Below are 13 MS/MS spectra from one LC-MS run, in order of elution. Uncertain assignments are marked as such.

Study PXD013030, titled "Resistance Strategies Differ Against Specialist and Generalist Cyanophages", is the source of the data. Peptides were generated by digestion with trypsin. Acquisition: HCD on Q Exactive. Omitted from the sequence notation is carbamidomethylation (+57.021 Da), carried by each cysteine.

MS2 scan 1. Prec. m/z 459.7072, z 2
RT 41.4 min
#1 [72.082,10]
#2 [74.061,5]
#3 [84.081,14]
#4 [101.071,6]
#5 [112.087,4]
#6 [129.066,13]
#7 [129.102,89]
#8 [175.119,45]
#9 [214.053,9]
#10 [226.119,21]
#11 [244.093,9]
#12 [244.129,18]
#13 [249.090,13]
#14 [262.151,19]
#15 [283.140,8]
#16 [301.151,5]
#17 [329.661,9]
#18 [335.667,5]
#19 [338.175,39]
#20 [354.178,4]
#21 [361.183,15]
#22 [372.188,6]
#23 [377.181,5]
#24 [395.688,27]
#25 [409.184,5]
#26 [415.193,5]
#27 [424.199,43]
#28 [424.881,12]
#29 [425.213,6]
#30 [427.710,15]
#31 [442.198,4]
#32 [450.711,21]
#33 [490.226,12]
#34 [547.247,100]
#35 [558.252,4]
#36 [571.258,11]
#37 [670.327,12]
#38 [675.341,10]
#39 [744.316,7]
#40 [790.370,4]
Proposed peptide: TM[+15.9949]VGHN[+0.9840]SR
Chance of being right: 98%
Other candidates: n/a
Mods: oxidation on M2 and deamidation on N6 | Share of listed intensity explained: 23% | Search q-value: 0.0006
Annotated peaks:
m/z 72.082: imm. V
m/z 74.061: a(1)
m/z 112.087: imm. R-NH3
m/z 175.119: y(1)
m/z 249.090: b(2)
m/z 262.151: y(2)
m/z 335.667: y(6)^2
m/z 377.181: y(3)
m/z 409.184: y(7)^2
m/z 427.710: p-CH4SO^2
m/z 571.258: y(5)
m/z 670.327: y(6)

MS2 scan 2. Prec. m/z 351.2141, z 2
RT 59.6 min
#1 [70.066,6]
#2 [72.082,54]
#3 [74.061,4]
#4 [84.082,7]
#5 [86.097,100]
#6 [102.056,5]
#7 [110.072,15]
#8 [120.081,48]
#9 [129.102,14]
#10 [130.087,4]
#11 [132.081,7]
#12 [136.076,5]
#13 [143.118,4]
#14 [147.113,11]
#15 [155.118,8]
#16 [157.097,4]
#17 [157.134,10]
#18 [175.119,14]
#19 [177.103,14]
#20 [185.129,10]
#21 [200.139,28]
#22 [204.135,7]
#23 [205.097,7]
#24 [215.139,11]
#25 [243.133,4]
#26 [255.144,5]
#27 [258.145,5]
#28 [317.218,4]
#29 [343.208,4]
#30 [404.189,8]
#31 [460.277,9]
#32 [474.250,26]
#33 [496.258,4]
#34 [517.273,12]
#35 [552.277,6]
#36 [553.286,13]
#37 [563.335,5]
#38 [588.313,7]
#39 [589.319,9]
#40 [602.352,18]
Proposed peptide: VGEVLGK
Chance of being right: 75%
Other candidates: n/a
Annotated peaks:
m/z 72.082: imm. V
m/z 84.082: imm. K-NH3
m/z 86.097: imm. L/I
m/z 102.056: imm. E
m/z 129.102: a(2)
m/z 130.087: y(1)-NH3
m/z 147.113: y(1)
m/z 157.097: b(2)
m/z 204.135: y(2)
m/z 258.145: a(3)
m/z 317.218: y(3)
m/z 602.352: y(6)

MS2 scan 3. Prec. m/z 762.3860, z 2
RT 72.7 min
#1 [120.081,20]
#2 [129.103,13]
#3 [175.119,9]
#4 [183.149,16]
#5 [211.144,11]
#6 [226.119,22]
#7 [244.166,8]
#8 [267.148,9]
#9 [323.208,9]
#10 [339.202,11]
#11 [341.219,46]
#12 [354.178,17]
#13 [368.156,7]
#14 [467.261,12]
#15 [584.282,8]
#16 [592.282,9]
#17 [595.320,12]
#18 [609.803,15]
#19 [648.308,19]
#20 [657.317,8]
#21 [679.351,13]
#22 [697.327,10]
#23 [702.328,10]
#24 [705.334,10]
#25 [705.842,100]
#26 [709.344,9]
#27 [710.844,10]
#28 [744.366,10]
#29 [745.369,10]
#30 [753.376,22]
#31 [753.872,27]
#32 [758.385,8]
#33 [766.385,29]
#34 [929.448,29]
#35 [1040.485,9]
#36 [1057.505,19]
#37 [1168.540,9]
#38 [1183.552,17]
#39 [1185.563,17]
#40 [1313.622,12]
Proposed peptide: LPQQQYSGH[+15.9949]QPPK
Chance of being right: 70%
Other candidates: n/a
Annotated peaks:
m/z 129.103: y(1)-H2O
m/z 183.149: a(2)
m/z 211.144: b(2)
m/z 226.119: int PQ
m/z 244.166: y(2)
m/z 323.208: y(3)-H2O
m/z 339.202: b(3)
m/z 341.219: y(3)
m/z 354.178: int PQQ
m/z 467.261: b(4)
m/z 584.282: y(10)-H2O^2
m/z 592.282: b(10)^2
m/z 595.320: b(5)
m/z 648.308: y(11)-H2O^2
m/z 657.317: y(11)^2
m/z 679.351: y(6)
m/z 697.327: y(12)-NH3^2
m/z 705.842: y(12)^2
m/z 753.376: p-H2O^2
m/z 753.872: p-NH3^2
m/z 758.385: b(6)
m/z 766.385: y(7)
m/z 929.448: y(8)
m/z 1040.485: y(9)-NH3
m/z 1057.505: y(9)
m/z 1168.540: y(10)-NH3
m/z 1183.552: b(10)
m/z 1185.563: y(10)
m/z 1313.622: y(11)

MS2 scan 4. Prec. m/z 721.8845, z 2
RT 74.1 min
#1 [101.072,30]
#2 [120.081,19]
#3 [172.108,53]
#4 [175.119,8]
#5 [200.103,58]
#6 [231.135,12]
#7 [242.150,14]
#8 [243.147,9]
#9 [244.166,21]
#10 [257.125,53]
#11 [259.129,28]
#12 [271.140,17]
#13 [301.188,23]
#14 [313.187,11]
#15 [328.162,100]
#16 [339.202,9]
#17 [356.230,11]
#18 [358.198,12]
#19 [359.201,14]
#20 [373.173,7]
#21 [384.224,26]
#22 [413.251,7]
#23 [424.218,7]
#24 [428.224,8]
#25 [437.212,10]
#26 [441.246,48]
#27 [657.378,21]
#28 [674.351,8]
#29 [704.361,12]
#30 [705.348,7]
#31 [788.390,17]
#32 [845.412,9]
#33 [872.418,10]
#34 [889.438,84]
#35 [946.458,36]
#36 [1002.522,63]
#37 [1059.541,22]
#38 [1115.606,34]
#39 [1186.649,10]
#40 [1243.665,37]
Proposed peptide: AAGGALITNTNSQPK
Chance of being right: 75%
Other candidates: n/a
Annotated peaks:
m/z 101.072: imm. Q
m/z 172.108: a(3)
m/z 200.103: b(3)
m/z 242.150: int GAL
m/z 244.166: y(2)
m/z 257.125: b(4)
m/z 328.162: b(5)
m/z 413.251: a(6)
m/z 441.246: b(6)
m/z 674.351: y(6)
m/z 788.390: y(7)
m/z 872.418: y(8)-NH3
m/z 889.438: y(8)
m/z 1002.522: y(9)
m/z 1115.606: y(10)
m/z 1186.649: y(11)
m/z 1243.665: y(12)

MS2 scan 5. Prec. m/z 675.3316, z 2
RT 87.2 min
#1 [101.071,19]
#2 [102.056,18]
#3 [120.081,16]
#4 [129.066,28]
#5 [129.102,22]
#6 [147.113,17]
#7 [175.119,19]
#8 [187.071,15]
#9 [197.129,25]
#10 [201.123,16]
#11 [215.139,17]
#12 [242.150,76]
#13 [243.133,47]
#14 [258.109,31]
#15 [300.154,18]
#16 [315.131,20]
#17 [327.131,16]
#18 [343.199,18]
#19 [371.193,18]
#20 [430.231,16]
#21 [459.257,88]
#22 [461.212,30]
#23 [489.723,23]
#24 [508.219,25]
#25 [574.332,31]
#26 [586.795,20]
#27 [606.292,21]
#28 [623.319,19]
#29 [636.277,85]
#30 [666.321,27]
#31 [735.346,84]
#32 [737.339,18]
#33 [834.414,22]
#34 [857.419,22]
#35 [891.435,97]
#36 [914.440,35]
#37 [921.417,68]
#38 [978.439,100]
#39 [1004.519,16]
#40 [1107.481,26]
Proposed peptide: AGESLGVVGASGCGK picked at isotope +1
Chance of being right: 99%
Other candidates: n/a
Mods: only the fixed ones | Share of listed intensity explained: 38% | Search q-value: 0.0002
Annotated peaks:
m/z 101.071: a(2)
m/z 102.056: imm. E
m/z 129.066: b(2)
m/z 129.102: y(1)-H2O
m/z 147.113: y(1)
m/z 258.109: b(3)
m/z 327.131: b(4)-H2O
m/z 508.219: y(5)
m/z 636.277: y(7)
m/z 666.321: p-NH3^2
m/z 735.346: y(8)
m/z 834.414: y(9)
m/z 891.435: y(10)
m/z 1004.519: y(11)

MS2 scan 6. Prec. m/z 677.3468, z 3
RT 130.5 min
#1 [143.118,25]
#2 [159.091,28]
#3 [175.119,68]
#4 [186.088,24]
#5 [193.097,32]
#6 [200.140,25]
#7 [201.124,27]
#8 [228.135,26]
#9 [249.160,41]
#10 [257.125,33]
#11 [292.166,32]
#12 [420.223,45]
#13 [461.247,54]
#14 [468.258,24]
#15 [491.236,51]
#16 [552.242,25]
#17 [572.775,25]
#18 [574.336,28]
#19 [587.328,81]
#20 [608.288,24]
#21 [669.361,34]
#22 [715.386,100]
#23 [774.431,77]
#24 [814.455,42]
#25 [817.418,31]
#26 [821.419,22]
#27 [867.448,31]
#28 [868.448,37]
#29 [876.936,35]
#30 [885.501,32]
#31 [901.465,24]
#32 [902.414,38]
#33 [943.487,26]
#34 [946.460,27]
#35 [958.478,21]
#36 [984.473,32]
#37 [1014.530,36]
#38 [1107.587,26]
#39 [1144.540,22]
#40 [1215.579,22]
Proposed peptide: IYGTAWETPEQLAEHKR picked at isotope +1
Chance of being right: 60%
Other candidates: n/a
Annotated peaks:
m/z 159.091: imm. W
m/z 175.119: y(1)
m/z 249.160: a(2)
m/z 876.936: y(15)^2
m/z 958.478: y(16)^2
m/z 1107.587: y(9)

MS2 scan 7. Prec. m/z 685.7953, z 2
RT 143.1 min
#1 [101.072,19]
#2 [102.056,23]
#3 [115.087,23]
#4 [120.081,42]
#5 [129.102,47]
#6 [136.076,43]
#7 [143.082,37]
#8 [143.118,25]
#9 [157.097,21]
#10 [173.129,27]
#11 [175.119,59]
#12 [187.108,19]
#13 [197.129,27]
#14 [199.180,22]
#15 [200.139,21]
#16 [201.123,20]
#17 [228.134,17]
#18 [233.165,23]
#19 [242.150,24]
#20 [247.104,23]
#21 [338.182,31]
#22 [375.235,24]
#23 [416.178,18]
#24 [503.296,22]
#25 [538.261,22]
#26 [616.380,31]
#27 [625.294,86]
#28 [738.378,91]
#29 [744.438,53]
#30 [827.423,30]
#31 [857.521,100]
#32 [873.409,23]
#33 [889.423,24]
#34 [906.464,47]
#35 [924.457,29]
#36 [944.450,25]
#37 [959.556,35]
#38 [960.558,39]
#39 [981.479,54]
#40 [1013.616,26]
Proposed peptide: GN[+0.9840]GCGWLSAEYR
Chance of being right: 98%
Other candidates: n/a
Mods: deamidation on N2 | Share of listed intensity explained: 32% | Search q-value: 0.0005
Annotated peaks:
m/z 102.056: imm. E
m/z 136.076: imm. Y
m/z 175.119: y(1)
m/z 338.182: y(2)
m/z 538.261: y(4)
m/z 625.294: y(5)
m/z 738.378: y(6)
m/z 924.457: y(7)
m/z 981.479: y(8)

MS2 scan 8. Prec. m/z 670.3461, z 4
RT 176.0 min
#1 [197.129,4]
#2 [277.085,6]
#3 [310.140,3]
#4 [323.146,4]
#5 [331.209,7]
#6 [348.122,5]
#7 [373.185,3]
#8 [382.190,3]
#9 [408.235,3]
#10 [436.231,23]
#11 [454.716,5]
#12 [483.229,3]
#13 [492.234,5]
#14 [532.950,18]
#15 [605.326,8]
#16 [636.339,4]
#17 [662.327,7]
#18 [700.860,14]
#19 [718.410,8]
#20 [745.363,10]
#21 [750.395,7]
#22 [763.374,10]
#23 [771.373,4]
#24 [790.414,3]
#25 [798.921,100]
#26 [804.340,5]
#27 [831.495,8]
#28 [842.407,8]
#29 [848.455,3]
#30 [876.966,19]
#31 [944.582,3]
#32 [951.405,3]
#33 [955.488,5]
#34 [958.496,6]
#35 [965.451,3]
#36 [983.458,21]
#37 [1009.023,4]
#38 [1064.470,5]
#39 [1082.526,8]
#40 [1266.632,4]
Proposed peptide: HGGAIPETYGVPVEEIQEGIRN[+0.9840]GVR
Chance of being right: 85%
Other candidates: n/a
Mods: deamidation on N22 | Share of listed intensity explained: 80% | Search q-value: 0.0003
Annotated peaks:
m/z 197.129: int VP
m/z 323.146: b(4)
m/z 331.209: y(3)
m/z 373.185: b(8)-H2O^2
m/z 382.190: b(8)^2
m/z 408.235: a(5)
m/z 436.231: b(5)
m/z 454.716: b(9)-H2O^2
m/z 483.229: b(10)-H2O^2
m/z 492.234: b(10)^2
m/z 532.950: y(14)^3
m/z 636.339: y(11)^2
m/z 662.327: b(7)
m/z 700.860: y(12)^2
m/z 745.363: b(8)-H2O
m/z 750.395: y(13)^2
m/z 763.374: b(8)
m/z 790.414: y(14)-NH3^2
m/z 798.921: y(14)^2
m/z 848.455: y(15)^2
m/z 876.966: y(16)^2
m/z 958.496: y(17)^2
m/z 965.451: b(10)-H2O
m/z 983.458: b(10)
m/z 1009.023: y(18)^2
m/z 1082.526: b(11)

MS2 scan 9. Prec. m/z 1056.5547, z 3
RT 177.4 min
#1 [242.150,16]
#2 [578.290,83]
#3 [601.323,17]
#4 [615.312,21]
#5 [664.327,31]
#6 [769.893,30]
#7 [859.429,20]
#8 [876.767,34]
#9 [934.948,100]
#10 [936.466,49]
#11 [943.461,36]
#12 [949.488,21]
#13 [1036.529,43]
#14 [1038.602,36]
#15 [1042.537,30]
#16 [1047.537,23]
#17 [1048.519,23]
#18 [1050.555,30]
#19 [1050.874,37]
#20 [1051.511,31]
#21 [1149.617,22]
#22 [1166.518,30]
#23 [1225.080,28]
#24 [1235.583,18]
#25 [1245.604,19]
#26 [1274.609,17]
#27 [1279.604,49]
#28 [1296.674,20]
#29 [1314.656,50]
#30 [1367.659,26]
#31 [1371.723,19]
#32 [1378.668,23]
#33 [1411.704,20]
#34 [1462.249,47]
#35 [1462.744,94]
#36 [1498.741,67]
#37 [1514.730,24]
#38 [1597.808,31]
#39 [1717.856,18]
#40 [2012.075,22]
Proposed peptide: RTTERPEAVDAGTAQLVGTEPAVILEEASR picked at isotope +1
Chance of being right: 40%
Other candidates: n/a
Annotated peaks:
m/z 578.290: b(10)^2
m/z 1050.555: p-NH3^3
m/z 1296.674: y(12)-H2O
m/z 1367.659: b(13)-NH3
m/z 1371.723: y(13)
m/z 2012.075: y(20)

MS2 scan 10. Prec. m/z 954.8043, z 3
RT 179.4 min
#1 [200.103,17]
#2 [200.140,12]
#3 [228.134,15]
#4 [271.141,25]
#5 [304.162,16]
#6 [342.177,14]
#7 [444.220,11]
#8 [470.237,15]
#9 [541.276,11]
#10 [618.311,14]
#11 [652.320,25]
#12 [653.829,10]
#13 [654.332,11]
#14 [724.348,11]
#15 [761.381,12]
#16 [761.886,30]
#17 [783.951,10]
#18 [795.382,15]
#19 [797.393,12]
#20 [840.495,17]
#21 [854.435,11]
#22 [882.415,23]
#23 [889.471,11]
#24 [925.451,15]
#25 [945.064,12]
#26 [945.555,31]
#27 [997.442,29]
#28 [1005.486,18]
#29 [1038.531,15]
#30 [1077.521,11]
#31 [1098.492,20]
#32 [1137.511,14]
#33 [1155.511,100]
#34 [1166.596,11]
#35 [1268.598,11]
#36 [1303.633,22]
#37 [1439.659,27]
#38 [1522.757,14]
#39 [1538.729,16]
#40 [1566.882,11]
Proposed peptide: AQAAQAQQQLQSAVGNIGTN[+0.9840]SAMAAFER
Chance of being right: 99%
Other candidates: n/a
Mods: deamidation on N20 | Share of listed intensity explained: 61% | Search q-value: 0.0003
Annotated peaks:
m/z 200.103: b(2)
m/z 200.140: int NI-CO
m/z 228.134: int NI
m/z 271.141: b(3)
m/z 304.162: y(2)
m/z 342.177: b(4)
m/z 470.237: b(5)
m/z 541.276: b(6)
m/z 724.348: y(6)
m/z 795.382: y(7)
m/z 797.393: b(8)
m/z 882.415: y(8)
m/z 925.451: b(9)
m/z 997.442: y(9)
m/z 1038.531: b(10)
m/z 1098.492: y(10)
m/z 1137.511: y(11)-H2O
m/z 1155.511: y(11)
m/z 1166.596: b(11)
m/z 1268.598: y(12)
m/z 1439.659: y(14)
m/z 1538.729: y(15)

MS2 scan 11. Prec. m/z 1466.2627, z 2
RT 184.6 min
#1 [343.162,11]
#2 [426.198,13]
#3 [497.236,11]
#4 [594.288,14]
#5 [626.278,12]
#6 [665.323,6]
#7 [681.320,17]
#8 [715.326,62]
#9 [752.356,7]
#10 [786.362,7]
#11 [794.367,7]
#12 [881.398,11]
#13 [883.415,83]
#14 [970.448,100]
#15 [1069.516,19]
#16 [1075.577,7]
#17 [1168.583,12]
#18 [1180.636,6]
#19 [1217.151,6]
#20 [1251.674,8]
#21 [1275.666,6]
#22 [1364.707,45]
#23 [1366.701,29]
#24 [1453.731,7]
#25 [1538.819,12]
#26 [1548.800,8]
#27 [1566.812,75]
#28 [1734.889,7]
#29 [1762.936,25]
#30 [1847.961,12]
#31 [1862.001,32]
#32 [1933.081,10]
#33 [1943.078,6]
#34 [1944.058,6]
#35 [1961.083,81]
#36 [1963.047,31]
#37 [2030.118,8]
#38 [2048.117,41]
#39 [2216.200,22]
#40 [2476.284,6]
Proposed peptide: ENVIPLRSEAAADSLPVVVSPAPDNVAEA picked at isotope +1
Chance of being right: 90%
Other candidates: n/a
Mods: none | Share of listed intensity explained: 85% | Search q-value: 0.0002
Annotated peaks:
m/z 343.162: b(3)
m/z 426.198: int PDNV
m/z 497.236: int PDNVA
m/z 594.288: int PAPDNV
m/z 626.278: int PDNVAE
m/z 715.326: y(7)
m/z 786.362: y(8)
m/z 883.415: y(9)
m/z 970.448: y(10)
m/z 1069.516: y(11)
m/z 1168.583: y(12)
m/z 1180.636: b(11)
m/z 1251.674: b(12)
m/z 1364.707: y(14)
m/z 1366.701: b(13)
m/z 1453.731: b(14)
m/z 1538.819: a(15)
m/z 1548.800: b(15)-H2O
m/z 1566.812: b(15)
m/z 1762.936: b(17)
m/z 1862.001: b(18)
m/z 1933.081: a(19)
m/z 1943.078: b(19)-H2O
m/z 1944.058: b(19)-NH3
m/z 1961.083: b(19)
m/z 2048.117: b(20)
m/z 2216.200: b(22)

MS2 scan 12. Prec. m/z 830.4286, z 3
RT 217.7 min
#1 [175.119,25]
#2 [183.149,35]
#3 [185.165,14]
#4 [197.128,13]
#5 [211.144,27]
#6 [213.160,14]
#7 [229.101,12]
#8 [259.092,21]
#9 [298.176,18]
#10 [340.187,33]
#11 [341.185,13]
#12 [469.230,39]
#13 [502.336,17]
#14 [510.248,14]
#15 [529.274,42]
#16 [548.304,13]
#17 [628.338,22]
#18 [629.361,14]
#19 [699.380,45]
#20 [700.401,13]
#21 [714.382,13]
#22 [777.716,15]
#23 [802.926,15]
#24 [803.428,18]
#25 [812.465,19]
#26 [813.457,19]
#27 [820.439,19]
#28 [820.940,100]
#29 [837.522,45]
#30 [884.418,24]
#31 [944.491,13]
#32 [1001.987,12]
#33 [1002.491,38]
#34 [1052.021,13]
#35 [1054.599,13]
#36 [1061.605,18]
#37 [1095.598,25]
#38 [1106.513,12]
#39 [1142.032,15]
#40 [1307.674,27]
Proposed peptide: GDEPMAVALPVTPDPWIAVGAPER picked at isotope +1
Chance of being right: 90%
Other candidates: n/a
Mods: none | Share of listed intensity explained: 33% | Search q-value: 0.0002
Annotated peaks:
m/z 175.119: y(1)
m/z 298.176: int PVT
m/z 341.185: y(7)-H2O^2
m/z 529.274: y(5)
m/z 548.304: y(10)^2
m/z 628.338: y(6)
m/z 699.380: y(7)
m/z 802.926: y(15)^2
m/z 803.428: y(15)^2 isotope
m/z 812.465: y(8)
m/z 884.418: b(9)
m/z 1095.598: y(10)
m/z 1307.674: y(12)

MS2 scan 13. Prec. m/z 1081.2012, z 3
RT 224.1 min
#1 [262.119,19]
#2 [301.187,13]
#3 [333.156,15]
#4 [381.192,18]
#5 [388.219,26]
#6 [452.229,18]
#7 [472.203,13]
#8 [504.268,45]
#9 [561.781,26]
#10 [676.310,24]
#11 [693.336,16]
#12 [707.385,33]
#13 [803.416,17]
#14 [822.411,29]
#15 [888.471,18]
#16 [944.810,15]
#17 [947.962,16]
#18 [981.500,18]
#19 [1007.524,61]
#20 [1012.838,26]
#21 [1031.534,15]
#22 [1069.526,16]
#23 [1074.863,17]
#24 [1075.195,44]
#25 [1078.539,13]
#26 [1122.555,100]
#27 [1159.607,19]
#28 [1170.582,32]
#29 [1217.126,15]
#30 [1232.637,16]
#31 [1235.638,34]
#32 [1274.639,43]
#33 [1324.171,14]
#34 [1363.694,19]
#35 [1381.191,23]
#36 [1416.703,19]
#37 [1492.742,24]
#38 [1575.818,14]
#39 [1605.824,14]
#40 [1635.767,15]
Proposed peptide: GFGFANVDDEKVADAVIEQLN[+0.9840]GKDFGGSALR picked at isotope +1
Chance of being right: 90%
Other candidates: n/a
Mods: deamidation on N21 | Share of listed intensity explained: 77%
Annotated peaks:
m/z 262.119: b(3)
m/z 333.156: int FAN
m/z 504.268: y(10)^2
m/z 561.781: y(11)^2
m/z 676.310: b(7)-NH3
m/z 693.336: b(7)
m/z 707.385: y(7)
m/z 803.416: y(15)^2
m/z 822.411: y(8)
m/z 888.471: y(17)^2
m/z 981.500: y(19)^2
m/z 1007.524: y(10)
m/z 1012.838: y(29)^3
m/z 1074.863: p-H2O^3
m/z 1075.195: p-NH3^3
m/z 1122.555: y(11)
m/z 1159.607: y(22)^2
m/z 1217.126: y(23)^2
m/z 1235.638: y(12)
m/z 1274.639: y(24)^2
m/z 1324.171: y(25)^2
m/z 1363.694: y(13)
m/z 1381.191: y(26)^2
m/z 1416.703: y(27)^2
m/z 1492.742: y(14)
m/z 1605.824: y(15)
m/z 1635.767: b(16)